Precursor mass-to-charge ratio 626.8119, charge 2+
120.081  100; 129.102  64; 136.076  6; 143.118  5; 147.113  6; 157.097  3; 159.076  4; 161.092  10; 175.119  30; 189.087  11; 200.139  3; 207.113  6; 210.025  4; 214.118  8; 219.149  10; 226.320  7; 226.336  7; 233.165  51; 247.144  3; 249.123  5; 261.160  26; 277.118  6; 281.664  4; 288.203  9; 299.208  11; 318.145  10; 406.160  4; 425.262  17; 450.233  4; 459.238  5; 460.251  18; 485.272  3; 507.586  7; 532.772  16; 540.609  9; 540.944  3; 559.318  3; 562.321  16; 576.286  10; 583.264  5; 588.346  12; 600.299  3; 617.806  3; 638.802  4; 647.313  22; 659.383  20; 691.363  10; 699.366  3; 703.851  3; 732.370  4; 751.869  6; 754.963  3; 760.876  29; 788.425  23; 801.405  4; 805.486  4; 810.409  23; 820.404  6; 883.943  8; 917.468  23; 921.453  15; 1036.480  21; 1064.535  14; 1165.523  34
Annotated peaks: immonium F (120.081), y1 (175.119), y7 (788.425), y8 (917.468), y6 (659.383), y4 (460.251), y9(2+) (532.772), y9 (1064.535), y5 (588.346), b2 (189.087), int(KGL) (299.208), y10(2+) (576.286), b3-H2O (318.145), a2 (161.092), y8(2+) (459.238), y8-H2O(2+) (450.233), int(FEE) (406.160), parent-H2O(2+) (617.806)
Peptide call: TSFEEAKGLDR (99%)
Modified residues: none
Chemical formula: C53H85N15O20
Monoisotopic mass: 1251.6095 Da
Precursor error: -0.2 ppm
Protein match: Protein phosphatase 3 catalytic subunit alpha (Ppp3ca, P63329)
Species: Rattus norvegicus
Order not fixed by the main ion series: G8-D10

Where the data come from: Origin (species): Rattus norvegicus. Sample conditions: strain: Brown Norway; material: visual cortex; treatment: orchiectomy. Proteins were cut into peptides with trypsin. Note that the instrument was Orbitrap Exploris 480.